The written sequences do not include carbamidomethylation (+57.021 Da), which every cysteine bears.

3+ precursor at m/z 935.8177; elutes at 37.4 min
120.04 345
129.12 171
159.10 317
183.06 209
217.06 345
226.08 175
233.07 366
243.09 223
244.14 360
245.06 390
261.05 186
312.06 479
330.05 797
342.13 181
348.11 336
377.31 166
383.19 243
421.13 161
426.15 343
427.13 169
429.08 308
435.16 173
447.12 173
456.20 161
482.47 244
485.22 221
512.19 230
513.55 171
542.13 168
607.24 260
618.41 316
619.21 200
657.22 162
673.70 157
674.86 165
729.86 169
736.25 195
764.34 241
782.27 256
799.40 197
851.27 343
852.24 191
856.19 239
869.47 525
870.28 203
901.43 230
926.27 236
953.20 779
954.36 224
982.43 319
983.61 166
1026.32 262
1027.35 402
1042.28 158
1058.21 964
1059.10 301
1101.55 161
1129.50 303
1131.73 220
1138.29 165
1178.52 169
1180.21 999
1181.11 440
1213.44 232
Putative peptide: EMSVPFPLPLVHPPAQITDDIMMVK, 0.90
Molecular formula: C128H205N29O35S3
Precursor error: -0.1 ppm
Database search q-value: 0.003
What each peak is: 377.31 y3 | 736.25 y6 | 851.27 y7 | 426.15 y7^2+ | 729.86 y13^2+ | 953.20 y17^2+ | 1058.21 y19^2+ | 1131.73 y20^2+ | 1180.21 y21^2+ | 261.05 b2 | 348.11 b3 | 447.12 b4 | 901.43 b8 | 674.86 b12^2+ | 129.12 y1-H2O | 243.09 b2-H2O | 330.05 b3-H2O | 429.08 b4-H2O | 233.07 a2 | 120.04 Imm-F | 852.24 y7 isotope

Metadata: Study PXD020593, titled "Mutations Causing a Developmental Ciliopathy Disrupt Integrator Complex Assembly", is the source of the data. Organisms in this study: Drosophila melanogaster and Homo sapiens. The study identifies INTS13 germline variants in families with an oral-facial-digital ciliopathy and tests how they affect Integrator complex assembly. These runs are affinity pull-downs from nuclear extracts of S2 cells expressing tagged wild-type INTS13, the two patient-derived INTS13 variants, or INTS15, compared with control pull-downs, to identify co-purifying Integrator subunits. Sample conditions: strain: S2. The digest was prepared with trypsin. The data come from Orbitrap Fusion. Fragment masses are of low resolution, good to about 0.5 m/z.